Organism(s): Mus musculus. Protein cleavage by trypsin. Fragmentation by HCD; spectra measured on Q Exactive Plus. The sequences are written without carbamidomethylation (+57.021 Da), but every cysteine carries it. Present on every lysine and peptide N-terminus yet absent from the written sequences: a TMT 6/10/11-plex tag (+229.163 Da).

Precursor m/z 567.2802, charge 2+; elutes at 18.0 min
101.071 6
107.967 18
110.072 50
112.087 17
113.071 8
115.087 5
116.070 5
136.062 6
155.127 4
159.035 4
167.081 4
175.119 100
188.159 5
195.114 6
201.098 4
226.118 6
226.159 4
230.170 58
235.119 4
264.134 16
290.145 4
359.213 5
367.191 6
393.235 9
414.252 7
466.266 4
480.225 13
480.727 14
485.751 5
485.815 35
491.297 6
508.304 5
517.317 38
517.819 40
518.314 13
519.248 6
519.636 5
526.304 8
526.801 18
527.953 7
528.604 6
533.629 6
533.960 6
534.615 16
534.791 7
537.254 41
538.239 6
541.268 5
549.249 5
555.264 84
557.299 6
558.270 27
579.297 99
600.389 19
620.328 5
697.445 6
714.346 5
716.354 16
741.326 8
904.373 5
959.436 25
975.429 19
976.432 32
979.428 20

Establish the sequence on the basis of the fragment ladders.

In neutral form, the 2+ precursor at m/z 567.2802 has a mass of 1132.546 Da.

y series from the C-terminal end, starting value H2O + H+ (19.018):
y1 175.119: +156.101 = R
y2 290.145: +115.026 = D
y4 555.264: +265.119 = perhaps H + Q (order unknown)
y(n) 741.326: +186.062 = perhaps W, or A + D, or E + G (order unknown)
From the last y ion to the whole peptide (MH+): 392.23 = Y with the terminal +229.16

b-ion ladder, read starting at the N-terminus, from a single proton (1.007):
b1 393.235: +392.228 = Y with the terminal +229.16
b(n) 579.297: +186.062 = perhaps W, or A + D, or E + G (order unknown)
b(n) 716.354: +137.057 = H
b(n) 959.436: +243.082 = perhaps D + Q, or E + N, or G + W (order unknown)
Difference between MH+ less water and the last b ion: 156.11 = R

Given the precursor mass, the b ion at 716.354 and the y ion at 290.145 break bonds that are 128.06 apart: Q

These singly charged ions give only part of the sequence: Y[gap 186.062]HQDR.

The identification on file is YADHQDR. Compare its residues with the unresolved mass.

Gap 186.062 -> AD (186.064)
The peptide's calculated mass is 1132.546 Da.

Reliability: fairly confident
Peak assignments: 101.07 is imm. Q, 110.07 is imm. H, 112.09 is imm. R-17, 175.12 is y(1), 230.17 is cleaved tag, 290.15 is y(2), 393.24 is b(1), 480.23 is b(6)^2+, 480.73 is b(6)^2+ M+1, 537.25 is y(4)-18, 538.24 is y(4)-17, 555.26 is y(4), 558.27 is p-18^2+, 579.30 is b(3), 716.35 is b(4), 741.33 is y(6), 959.44 is b(6)